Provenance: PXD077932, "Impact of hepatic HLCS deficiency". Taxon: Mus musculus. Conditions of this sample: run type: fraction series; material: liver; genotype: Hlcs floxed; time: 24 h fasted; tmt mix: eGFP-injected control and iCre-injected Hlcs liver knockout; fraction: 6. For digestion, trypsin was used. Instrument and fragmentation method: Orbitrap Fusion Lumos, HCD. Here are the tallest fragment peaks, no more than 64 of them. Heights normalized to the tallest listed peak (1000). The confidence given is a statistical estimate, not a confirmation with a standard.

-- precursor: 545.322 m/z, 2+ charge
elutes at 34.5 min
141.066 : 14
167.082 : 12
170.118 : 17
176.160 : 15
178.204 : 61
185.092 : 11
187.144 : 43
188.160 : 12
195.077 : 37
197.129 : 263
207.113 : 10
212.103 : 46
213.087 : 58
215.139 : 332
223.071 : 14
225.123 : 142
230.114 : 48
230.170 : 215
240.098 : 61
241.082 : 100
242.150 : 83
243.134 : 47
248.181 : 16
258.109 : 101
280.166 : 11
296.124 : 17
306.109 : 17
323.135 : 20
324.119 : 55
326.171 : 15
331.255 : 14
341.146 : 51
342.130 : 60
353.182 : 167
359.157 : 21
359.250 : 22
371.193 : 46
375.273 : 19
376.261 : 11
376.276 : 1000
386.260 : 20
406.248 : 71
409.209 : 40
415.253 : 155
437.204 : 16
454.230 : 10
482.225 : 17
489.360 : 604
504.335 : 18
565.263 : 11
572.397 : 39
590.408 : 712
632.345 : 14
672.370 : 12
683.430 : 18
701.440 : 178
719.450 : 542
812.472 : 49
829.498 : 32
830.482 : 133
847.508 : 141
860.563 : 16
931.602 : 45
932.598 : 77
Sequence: ELQETLK(+229.16) (50%) or ELQETIK(+229.16) (50%)
I/L variants: identical fragment masses.
Observed mass: 1088.629 Da
Assignments (top candidate): 376.28: y1 | 590.41: y3 | 489.36: y2 | 719.45: y4 | 215.14: a2 | 230.17: whole tag | 701.44: y4-H2O | 353.18: b3-H2O | 415.25: y5-H2O++ | 225.12: b2-H2O | 847.51: y5 | 830.48: y5-NH3 | 258.11: internal QE | 242.15: internal LQ | 240.10: internal QE-H2O | 341.15: internal QET-H2O | 230.11: internal QE-CO | 243.13: b2 | 371.19: b3 | 572.40: y3-H2O | 829.50: y5-H2O | 359.25: y1-NH3 | 359.16: internal QET | 482.23: b4-H2O